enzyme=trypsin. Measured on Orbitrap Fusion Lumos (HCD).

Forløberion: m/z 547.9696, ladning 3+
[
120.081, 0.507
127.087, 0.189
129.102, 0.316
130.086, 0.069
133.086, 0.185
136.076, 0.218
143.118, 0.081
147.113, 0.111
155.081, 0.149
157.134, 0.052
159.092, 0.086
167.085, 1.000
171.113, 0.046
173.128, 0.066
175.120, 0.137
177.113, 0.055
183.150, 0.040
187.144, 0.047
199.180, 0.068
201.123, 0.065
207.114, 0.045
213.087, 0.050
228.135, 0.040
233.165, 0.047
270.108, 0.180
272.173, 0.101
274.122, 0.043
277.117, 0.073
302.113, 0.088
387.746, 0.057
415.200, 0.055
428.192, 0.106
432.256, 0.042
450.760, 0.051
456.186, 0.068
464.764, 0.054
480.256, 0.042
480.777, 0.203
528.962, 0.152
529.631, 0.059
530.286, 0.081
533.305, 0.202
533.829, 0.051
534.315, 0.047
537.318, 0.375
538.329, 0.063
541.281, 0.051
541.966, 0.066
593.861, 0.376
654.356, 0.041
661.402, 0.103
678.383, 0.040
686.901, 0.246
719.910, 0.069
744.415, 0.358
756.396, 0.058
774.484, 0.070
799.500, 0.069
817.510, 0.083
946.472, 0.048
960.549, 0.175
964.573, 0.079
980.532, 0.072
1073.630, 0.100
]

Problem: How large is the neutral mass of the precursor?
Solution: The expression (m/z − 1.00728) × 3 evaluates to 1640.887 Da.

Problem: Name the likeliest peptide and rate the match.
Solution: GPDWILGEIKTSGLR (prob. 0.99)

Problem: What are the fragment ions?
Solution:
* 175.120 = y1
* 432.256 = y4
* 533.305 = y5
* 661.402 = y6
* 774.484 = y7
* 387.746 = y7^2
* 960.549 = y9
* 480.777 = y9^2
* 1073.630 = y10
* 537.318 = y10^2
* 593.861 = y11^2
* 686.901 = y12^2
* 744.415 = y13^2
* 528.962 = y14^3
* 155.081 = b2
* 270.108 = b3
* 456.186 = b4
* 678.383 = y12-17^2
* 127.087 = a2
* 428.192 = a4
* 541.966 = precursor-18^3
* 143.118 = internal LG-28
* 171.113 = internal LG
* 213.087 = internal PD
* 302.113 = internal DW
* 415.200 = internal DWI
* 159.092 = Imm-W